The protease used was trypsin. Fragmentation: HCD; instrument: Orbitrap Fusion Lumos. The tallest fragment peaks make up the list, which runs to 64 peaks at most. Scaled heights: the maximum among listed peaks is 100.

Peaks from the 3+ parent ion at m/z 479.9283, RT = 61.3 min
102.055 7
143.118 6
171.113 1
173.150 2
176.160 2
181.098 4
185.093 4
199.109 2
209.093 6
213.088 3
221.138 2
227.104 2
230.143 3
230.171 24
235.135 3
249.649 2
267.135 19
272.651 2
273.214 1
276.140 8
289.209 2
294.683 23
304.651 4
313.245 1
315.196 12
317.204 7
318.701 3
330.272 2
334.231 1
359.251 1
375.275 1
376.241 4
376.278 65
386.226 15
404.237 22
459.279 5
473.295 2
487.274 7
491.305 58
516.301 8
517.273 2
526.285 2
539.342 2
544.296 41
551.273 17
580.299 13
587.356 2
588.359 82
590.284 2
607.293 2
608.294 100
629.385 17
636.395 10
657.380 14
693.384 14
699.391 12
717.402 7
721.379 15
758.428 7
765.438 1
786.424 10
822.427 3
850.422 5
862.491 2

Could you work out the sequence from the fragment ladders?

Precursor m/z = 479.9283, charge = 3+, neutral mass = 1436.763 Da.

Series: y; read from: C-terminus; start: water plus a proton (19.018):
y1 376.278: +357.260 = K(+229.16)
y2 491.305: +115.027 = D
y3 588.359: +97.054 = P
y4 717.402: +129.043 = E
MH+ exceeds the last y ion by 720.37, corresponding to a gap, left open

b series from the N-terminal end, starting value H+ (1.007):
b1 317.204: +316.197 = S with the terminal +229.16
b2 404.237: +87.033 = S
b3 551.273: +147.036 = M(+15.99)
b4 608.294: +57.021 = G
b5 721.379: +113.085 = L/I
b6 850.422: +129.043 = E
What remains between the final b ion and the whole peptide (MH+, less water)? 569.34 = a gap, left open

The peptide comes out as [TMT6plex]-SSM[Oxidation]GLEPDK[TMT6plex], calculated mass 1436.759 Da. Telling L from I takes more than these masses.

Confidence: secure, 99%
Interpreted peaks:
| m/z | ion |
|---|---|
| 608.294 | b4 |
| 588.359 | y3 |
| 376.278 | y1 |
| 491.305 | y2 |
| 544.296 | b4-CH4SO |
| 230.171 | whole tag |
| 294.683 | y3^2 |
| 404.237 | b2 |
| 551.273 | b3 |
| 721.379 | b5 |
| 386.226 | b2-H2O |
| 657.380 | b5-CH4SO |
| 693.384 | a5 |
| 580.299 | a4 |
| 699.391 | y4-H2O |
| 786.424 | b6-CH4SO |
| 102.055 | immonium E |
| 487.274 | b3-CH4SO |
| 317.204 | b1 |
| 717.402 | y4 |
| 143.118 | internal GL-CO |
| 209.093 | internal EP-H2O |
| 850.422 | b6 |
| 376.241 | a2 |
| 185.093 | internal PD-CO |
| 822.427 | a6 |
| 213.088 | internal PD |
| 199.109 | internal EP-CO |
| 227.104 | internal EP |
| 289.209 | a1 |
| 590.284 | b4-H2O |
| 473.295 | y2-H2O |
| 171.113 | internal GL |
| 359.251 | y1-NH3 |